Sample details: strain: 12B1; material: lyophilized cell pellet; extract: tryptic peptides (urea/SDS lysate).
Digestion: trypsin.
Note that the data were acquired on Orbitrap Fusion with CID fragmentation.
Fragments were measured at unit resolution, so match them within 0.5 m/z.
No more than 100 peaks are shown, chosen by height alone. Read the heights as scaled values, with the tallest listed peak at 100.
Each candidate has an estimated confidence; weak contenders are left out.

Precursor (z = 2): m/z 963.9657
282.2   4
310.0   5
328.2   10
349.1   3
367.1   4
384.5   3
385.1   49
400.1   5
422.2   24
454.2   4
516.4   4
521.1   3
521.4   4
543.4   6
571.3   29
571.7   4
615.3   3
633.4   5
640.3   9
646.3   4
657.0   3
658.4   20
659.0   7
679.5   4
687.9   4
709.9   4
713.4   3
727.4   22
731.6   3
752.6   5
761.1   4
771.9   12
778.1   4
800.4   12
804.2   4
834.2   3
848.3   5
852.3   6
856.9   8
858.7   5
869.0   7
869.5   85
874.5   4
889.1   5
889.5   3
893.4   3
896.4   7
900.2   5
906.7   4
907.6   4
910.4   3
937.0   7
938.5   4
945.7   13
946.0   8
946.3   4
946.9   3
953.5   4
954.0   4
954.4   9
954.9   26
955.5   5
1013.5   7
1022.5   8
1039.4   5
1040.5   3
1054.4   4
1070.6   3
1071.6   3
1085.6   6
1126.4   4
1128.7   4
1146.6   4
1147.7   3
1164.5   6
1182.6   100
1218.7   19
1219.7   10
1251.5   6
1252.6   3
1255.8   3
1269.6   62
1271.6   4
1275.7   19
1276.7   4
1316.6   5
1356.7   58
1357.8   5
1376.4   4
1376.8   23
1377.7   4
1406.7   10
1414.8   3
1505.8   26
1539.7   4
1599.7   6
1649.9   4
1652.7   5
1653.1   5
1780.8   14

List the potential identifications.
(+27.99)-VSLGWSSPSEPNHVFQK
Reliability: probable, 90%
Next best: n/a

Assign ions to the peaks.
1182.6 [y10], 869.5 [y7], 1269.6 [y11], 1356.7 [y12], 385.1 [b4], 571.3 [b5], 1505.8 [b14], 954.9 [prec-H2O²⁺], 422.2 [y3], 727.4 [b7-H2O], 658.4 [y5 or b6], 1780.8 [b16], 771.9 [y13²⁺], 800.4 [y14²⁺], 328.2 [b3], 1406.7 [b13], 640.3 [b6-H2O], 856.9 [y15²⁺], 1085.6 [y9], 1164.5 [y10-H2O], 1357.8 [y12 13C], 1652.7 [b15], 521.4 [y4]

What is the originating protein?
Uncharacterized protein (AB1Y20_004864, A0AB34IYP7), residues 134 to 150 (shared; other genes: 1).

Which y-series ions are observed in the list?
y3, y4, y7, y9, y10, y11, y12, y13, y14 and y15.

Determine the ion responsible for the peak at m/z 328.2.
That's b3 at m/z 328.2, in other words the first 3 residues (VSL), charge 1+.

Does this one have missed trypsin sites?
Missed cleavages: none.